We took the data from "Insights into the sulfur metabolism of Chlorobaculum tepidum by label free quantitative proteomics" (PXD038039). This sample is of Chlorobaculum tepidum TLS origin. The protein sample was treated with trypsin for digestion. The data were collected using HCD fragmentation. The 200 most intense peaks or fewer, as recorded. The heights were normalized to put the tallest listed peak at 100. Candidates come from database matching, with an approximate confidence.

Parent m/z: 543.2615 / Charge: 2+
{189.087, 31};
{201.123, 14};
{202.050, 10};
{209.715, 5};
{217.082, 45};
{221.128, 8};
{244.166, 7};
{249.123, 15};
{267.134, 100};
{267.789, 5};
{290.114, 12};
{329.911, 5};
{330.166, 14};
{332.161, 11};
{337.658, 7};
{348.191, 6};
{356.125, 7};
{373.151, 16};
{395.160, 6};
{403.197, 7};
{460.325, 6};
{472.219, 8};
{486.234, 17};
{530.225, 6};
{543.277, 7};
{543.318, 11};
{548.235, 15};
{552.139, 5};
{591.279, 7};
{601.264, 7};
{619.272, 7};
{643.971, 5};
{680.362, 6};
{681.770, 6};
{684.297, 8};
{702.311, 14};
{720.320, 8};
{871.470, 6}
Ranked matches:
1. SELW[Dioxidation]ATVTF [0.90]
Modifications: dioxidation on W4
Formula: C50H72N10O17
Mass error: +0.7 ppm
Explained intensity: 66%
Cleavages seen: 6 of 8
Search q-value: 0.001
Protein match: Uncharacterized protein (CT1804, Q8KBI3)
Precursor neutral mass: 1084.508 Da
Interpreted peaks: 267.13 -> y2; 217.08 -> b2; 330.17 -> b3; 548.24 -> b4; 619.27 -> b5; 720.32 -> b6; 249.12 -> y2-H2O; 348.19 -> y3-H2O; 530.23 -> b4-H2O; 601.26 -> b5-H2O; 702.31 -> b6-H2O; 189.09 -> a2; 591.28 -> a5; 201.12 -> int TV; 290.11 -> int W[Dioxidation]A; 332.16 -> int LW[Dioxidation]; 403.20 -> int LW[Dioxidation]A